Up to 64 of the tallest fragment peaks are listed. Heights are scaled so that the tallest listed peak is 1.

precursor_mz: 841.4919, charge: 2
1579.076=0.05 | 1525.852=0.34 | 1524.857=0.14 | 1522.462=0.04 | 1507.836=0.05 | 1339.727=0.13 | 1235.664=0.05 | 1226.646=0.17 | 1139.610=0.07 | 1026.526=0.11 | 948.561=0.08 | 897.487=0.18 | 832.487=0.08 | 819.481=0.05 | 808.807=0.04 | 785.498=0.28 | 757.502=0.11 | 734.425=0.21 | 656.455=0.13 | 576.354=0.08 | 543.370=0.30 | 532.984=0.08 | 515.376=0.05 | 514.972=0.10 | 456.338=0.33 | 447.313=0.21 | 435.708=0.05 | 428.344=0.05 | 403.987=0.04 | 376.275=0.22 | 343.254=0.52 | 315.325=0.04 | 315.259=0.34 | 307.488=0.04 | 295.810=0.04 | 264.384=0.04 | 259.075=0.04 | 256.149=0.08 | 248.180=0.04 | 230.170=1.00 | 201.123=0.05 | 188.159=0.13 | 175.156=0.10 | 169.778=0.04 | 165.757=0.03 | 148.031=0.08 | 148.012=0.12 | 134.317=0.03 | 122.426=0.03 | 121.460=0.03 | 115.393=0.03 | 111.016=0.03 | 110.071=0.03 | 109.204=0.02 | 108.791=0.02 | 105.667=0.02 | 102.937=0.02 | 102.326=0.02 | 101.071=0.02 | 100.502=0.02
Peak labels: 376.28 (y(1)+), 447.31 (y(2)+), 576.35 (y(3)+), 734.43 (y(5)+), 897.49 (y(6)+), 1026.53 (y(7)+), 1139.61 (y(8)+), 1226.65 (y(9)+), 1339.73 (y(10)+), 343.25 (b(1)+), 456.34 (b(2)+), 543.37 (b(3)+), 656.46 (b(4)+), 785.50 (b(5)+), 948.56 (b(6)+), 1235.66 (b(9)+), 315.26 (a(1)+), 428.34 (a(2)+), 515.38 (a(3)+), 757.50 (a(5)+), 832.49 (parent-H2O++), 201.12 (internal IS), 230.17 (intact tag)
Peptide matches:
1. (+229.16)-LISLEYGTEAK(+229.16) - 0.99
PTMs: a TMT 6/10/11-plex tag on the N-terminus and a TMT 6/10/11-plex tag on K11
Chemical formula: C71[13C]8H130N14[15N]2O23
Theoretical neutral mass: 1680.9704 Da
Bonds covered: 9 of 10
Taxon: Mus musculus
Neutral mass: 1680.969 Da
Stretches of unproven order: G7-T8

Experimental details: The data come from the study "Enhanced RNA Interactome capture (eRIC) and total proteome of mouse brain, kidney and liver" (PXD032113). The sample analysed here came from Mus musculus. Recorded for this sample: strain: C57BL/6J; genotype: wild type. The digestion used trypsin. The measurements were made on Orbitrap Fusion Lumos.